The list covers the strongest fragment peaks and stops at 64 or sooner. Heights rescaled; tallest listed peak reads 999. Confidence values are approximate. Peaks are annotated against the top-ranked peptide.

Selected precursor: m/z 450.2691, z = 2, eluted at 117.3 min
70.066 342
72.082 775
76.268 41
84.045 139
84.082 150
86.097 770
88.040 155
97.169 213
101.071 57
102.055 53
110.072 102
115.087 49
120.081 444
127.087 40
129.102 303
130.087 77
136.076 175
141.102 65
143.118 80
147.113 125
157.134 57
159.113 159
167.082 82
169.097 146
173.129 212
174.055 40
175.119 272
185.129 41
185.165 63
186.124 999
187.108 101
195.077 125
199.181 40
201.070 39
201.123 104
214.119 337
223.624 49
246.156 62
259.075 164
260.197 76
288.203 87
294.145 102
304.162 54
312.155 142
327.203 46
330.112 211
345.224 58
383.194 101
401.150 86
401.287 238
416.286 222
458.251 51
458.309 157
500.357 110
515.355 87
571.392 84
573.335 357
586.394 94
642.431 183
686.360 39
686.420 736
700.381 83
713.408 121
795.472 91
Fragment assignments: 72.082 is V immonium; 86.097 is L/I immonium; 88.040 is D immonium; 175.119 is y1; 186.124 is a2; 214.119 is b2; 246.156 is y2; 327.203 is b3; 345.224 is y3; 458.309 is y4; 573.335 is y5; 686.420 is y6
Putative peptide: NVIDLVAR
Certainty: high, 99%
PTMs: none
Chemical formula: C39H70N12O12
Precursor mass error: +0.0 ppm
Order not shown by the fragments: N1-V2

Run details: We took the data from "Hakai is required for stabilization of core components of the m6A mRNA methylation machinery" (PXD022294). Biological source: Drosophila melanogaster. Sample conditions: strain: S2R+; material: cells; genotype: control knockdown (lacZ dsRNA). Proteins were digested with trypsin. For these measurements the instrument was Q Exactive Plus and fragmentation was done by HCD.